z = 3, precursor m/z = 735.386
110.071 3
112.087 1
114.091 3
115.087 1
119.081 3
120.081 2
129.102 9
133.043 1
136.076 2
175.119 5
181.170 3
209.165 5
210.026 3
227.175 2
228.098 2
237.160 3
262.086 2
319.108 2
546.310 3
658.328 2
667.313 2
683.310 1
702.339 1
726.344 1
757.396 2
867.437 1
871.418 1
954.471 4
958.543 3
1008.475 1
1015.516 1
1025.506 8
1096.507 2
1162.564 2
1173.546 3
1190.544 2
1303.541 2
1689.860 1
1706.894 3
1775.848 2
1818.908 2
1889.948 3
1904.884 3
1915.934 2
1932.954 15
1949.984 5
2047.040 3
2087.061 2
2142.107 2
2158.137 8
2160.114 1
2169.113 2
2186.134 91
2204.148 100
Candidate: [+42.0106]-VLNETRAQYEALVETNRR
Posterior probability: 40%
Runners-up: none found
Fragment ions:
mz,ion
175.119,y1
546.310,y4
958.543,y8
1706.894,y14
1949.984,y16
1015.516,b17 2+
658.328,y5-NH3
757.396,y6-NH3
1689.860,y14-NH3
1818.908,y15-NH3
1932.954,y16-NH3
237.160,b2-H2O
114.091,a1
227.175,a2
2204.148,precursor
112.087,Imm-R-NH3
136.076,Imm-Y

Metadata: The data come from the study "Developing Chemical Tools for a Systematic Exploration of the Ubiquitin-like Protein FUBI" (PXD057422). The sample comes from Homo sapiens. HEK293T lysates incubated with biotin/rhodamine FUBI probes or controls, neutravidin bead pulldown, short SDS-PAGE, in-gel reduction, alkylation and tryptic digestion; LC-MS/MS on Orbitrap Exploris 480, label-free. Experimental condition: strain: HEK293T; material: cell lysate pulldown; extract: neutravidin affinity pulldown. The proteins had been digested by trypsin. Instrument: Orbitrap Exploris 480. Note that fragments of known charge are reported as if singly charged.